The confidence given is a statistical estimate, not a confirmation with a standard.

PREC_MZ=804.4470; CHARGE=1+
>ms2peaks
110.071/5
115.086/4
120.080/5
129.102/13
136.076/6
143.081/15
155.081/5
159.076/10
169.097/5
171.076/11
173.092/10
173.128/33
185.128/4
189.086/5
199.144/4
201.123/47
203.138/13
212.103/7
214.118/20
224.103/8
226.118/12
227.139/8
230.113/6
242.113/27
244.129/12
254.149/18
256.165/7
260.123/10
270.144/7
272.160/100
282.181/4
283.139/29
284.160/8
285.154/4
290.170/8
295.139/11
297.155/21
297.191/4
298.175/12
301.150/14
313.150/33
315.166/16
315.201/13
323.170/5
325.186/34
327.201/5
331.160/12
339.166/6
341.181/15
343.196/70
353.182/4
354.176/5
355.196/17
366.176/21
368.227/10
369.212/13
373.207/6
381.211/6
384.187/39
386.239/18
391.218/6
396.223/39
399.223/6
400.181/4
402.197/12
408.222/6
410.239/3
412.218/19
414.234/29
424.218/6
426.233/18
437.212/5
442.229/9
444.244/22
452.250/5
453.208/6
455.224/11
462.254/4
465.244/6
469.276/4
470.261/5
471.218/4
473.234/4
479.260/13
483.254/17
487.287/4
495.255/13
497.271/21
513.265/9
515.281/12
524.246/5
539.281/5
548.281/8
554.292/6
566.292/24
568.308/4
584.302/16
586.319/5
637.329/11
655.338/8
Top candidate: SIAAATSAL (0.99)
PTMs: none
Elemental formula: C34H61N9O13
Monoisotopic mass: 803.4389 Da
Matched intensity: 48%
Bonds covered: 6 of 8
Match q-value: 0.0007
What each peak is: 173.128 = a2, 185.128 = y2-H2O, 201.123 = b2, 203.138 = y2, 214.118 = int AAA, 226.118 = int AAT-H2O, 242.113 = int ATS-H2O, 244.129 = int AAT, 256.165 = int IAA, 260.123 = int ATS, 272.160 = b3, 290.170 = y3, 315.166 = int AAAT, 315.201 = a4, 325.186 = b4-H2O, 327.201 = int IAAA, 331.160 = int AATS, 343.196 = b4, 373.207 = y4-H2O, 386.239 = a5, 391.218 = y4, 396.223 = b5-H2O, 414.234 = b5, 444.244 = y5-H2O, 462.254 = y5, 487.287 = a6, 497.271 = b6-H2O, 515.281 = b6, 584.302 = b7-H2O, 586.319 = y7-H2O, 655.338 = b8-H2O

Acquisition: Sample details: organism: Homo sapiens infected with Mycobacterium bovis BCG; strain: THP-1; material: macrophage-like cells (PMA-differentiated); treatment: infection with BCG-GFP; extract: HLA class I-bound peptides (W6/32 immunoprecipitation); fraction: pooled even HPLC fractions. Digestion protocol: none (no protease). MS instrument: Orbitrap Fusion Lumos.